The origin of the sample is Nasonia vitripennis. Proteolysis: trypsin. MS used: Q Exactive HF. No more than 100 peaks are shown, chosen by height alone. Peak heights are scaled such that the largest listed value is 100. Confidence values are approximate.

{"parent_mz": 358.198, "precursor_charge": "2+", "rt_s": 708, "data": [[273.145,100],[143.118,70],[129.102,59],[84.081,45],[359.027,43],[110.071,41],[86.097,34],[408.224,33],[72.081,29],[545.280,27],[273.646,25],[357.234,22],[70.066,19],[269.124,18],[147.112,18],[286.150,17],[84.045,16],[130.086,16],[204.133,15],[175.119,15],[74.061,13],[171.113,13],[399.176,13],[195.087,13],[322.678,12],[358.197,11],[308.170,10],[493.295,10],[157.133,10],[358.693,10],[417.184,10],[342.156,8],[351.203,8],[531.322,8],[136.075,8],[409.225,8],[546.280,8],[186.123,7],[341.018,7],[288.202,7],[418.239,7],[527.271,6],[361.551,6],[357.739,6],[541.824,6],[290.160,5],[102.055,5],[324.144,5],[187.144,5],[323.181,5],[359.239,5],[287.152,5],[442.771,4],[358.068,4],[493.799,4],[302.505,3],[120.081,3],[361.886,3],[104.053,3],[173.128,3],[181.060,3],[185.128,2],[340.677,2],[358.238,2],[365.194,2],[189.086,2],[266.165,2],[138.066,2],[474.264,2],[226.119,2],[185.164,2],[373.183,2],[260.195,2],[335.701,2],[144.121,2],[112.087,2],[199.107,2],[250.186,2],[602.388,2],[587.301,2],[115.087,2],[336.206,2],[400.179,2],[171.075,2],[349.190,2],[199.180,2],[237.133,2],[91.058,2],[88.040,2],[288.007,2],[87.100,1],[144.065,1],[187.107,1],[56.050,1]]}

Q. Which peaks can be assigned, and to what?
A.
y(1): 147.112
y(2): 204.133
y(3): 351.203
y(4): 408.224
y(5): 545.280
y(5)^2: 273.145
y(6)^2: 322.678
b(2): 171.113
b(3): 308.170
b(4): 365.194
y(1)-H2O: 129.102
y(1)-NH3: 130.086
y(2)-H2O: 186.123
y(2)-NH3: 187.107
b(3)-H2O: 290.160
a(2): 143.118
prec-H2O^2: 349.190
prec^2: 358.197
int(HG): 195.087
int(VH): 237.133
int(HGF): 342.156
int(HGFG): 399.176
immonium V: 72.081
immonium K-NH3: 84.081
immonium H: 110.071
immonium F: 120.081
a(2)+i: 144.121
y(5)^2+i: 273.646
y(6)^2+i: 323.181
int(HGFG)+i: 400.179
y(4)+i: 409.225
y(5)+i: 546.280

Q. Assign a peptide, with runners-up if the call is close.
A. AVHGFGK 99%